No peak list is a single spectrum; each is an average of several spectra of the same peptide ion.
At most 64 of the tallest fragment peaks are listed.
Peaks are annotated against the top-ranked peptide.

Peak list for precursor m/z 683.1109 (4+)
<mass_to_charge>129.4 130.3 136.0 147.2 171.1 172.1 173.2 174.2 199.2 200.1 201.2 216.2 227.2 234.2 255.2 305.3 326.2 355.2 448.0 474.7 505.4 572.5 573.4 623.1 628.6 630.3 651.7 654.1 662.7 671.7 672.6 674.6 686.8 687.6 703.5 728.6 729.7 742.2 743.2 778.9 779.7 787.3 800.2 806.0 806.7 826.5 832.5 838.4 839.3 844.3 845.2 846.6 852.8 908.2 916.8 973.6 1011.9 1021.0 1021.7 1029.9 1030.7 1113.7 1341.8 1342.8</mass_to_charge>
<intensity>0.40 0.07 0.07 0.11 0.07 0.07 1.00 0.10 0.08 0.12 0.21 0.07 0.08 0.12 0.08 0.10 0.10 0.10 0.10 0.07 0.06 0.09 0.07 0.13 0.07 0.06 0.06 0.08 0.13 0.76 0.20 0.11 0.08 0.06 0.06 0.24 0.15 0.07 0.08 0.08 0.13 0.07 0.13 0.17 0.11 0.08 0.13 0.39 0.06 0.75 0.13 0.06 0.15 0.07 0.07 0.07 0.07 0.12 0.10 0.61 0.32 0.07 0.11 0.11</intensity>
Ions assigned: {"y1 +K": 147.2, "y2 +S": 234.2, "y3 +A": 305.3, "y5 +SI": 505.4, "y7 +PT": 703.5, "y9 +NR": 973.6, "y11++ +GI": 572.5, "y12++ +T": 623.1, "y13 +P": 1341.8, "y13++": 671.7, "y13+++": 448.0, "y14++ +N": 728.6, "y15++ +T": 778.9, "y16++ +F": 852.8, "y17++ +Q": 916.8, "y19++ +PE": 1029.9, "y23+++": 806.0, "b2 +SL": 201.2, "y2-H2O": 216.2, "b4-NH3": 355.2, "a2": 173.2, "y19+++ or b13-NH3++": 686.8, "y13 isotope": 1342.8}
Top candidate: SLNGTAKPEQFTNPTGINRPTSIASK, 99%
Mods: none
Monoisotopic mass: 2728.4144 Da
Share of listed intensity explained: 47%
Stretches of unproven order: S1-L2, G4-K7, P8-E9, G16-I17, N18-R19, P20-T21, S22-I23

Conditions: The biological source of the sample is Zea mays. Peptides were fragmented with HCD. Expect fragment mass errors of up to 0.5 m/z.